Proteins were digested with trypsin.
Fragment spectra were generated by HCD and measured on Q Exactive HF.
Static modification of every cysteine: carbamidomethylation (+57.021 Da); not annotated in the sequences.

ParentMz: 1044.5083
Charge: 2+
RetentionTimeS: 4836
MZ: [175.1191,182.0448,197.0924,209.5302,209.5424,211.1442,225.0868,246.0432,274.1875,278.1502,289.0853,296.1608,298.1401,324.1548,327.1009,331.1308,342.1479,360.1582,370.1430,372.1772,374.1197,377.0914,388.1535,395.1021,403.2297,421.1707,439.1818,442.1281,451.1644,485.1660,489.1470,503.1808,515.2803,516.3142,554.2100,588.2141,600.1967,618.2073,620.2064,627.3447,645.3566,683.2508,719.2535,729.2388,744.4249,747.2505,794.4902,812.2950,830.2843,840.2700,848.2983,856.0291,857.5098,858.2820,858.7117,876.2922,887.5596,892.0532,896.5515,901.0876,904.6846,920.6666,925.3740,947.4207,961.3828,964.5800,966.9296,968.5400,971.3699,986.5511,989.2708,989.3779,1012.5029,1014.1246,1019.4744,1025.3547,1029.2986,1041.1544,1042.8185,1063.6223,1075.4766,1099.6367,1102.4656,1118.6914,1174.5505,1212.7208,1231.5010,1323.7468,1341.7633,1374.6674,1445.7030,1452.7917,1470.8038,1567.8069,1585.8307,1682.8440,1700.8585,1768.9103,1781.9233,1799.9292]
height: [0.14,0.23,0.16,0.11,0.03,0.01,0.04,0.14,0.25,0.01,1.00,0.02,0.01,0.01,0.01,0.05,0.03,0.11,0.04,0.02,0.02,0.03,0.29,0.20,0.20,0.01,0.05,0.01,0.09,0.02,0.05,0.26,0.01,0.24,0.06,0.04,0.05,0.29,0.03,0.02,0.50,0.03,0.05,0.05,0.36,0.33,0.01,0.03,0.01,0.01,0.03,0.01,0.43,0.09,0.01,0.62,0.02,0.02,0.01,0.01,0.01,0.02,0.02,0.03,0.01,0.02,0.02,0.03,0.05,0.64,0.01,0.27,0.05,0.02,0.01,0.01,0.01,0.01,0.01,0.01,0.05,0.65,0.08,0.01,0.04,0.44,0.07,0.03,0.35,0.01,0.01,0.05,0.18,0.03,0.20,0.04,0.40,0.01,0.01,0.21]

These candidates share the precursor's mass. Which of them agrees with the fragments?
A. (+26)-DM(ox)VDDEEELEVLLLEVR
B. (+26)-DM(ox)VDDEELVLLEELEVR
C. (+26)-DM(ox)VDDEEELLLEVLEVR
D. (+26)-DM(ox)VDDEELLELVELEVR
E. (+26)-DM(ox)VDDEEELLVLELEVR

(+26)-DM(ox)VDDEELLELVELEVR, option D.

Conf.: probable, 85%
Assignments:
y1: 175.1191
b2-CH4SO: 225.0868
y2: 274.1875
b2: 289.0853
b3-CH4SO: 324.1548
a3: 360.1582
b3-H2O: 370.1430
internal-EEL: 372.1772
internal-DEE: 374.1197
b3: 388.1535
y3: 403.2297
b4-CH4SO: 439.1818
b4-H2O: 485.1660
internal-DDEE: 489.1470
b4: 503.1808
y4: 516.3142
b5-CH4SO: 554.2100
b5-H2O: 600.1967
b5: 618.2073
y5-H2O: 627.3447
y5: 645.3566
b6-CH4SO: 683.2508
a6: 719.2535
b6-H2O: 729.2388
y6: 744.4249
b6: 747.2505
b7-CH4SO: 812.2950
a7: 848.2983
y7: 857.5098
b7-H2O: 858.2820
b7: 876.2922
b8-CH4SO: 925.3740
a8: 961.3828
y8-H2O: 968.5400
b8-H2O: 971.3699
y8: 986.5511
b8: 989.3779
p-CH4SO++: 1012.5029
y9: 1099.6367
b9: 1102.4656
y10: 1212.7208
b10: 1231.5010
y11-H2O: 1323.7468
y11: 1341.7633
y12-H2O: 1452.7917
y12: 1470.8038
y13: 1585.8307
y14-H2O: 1682.8440
y14: 1700.8585
y15-H2O: 1781.9233
y15: 1799.9292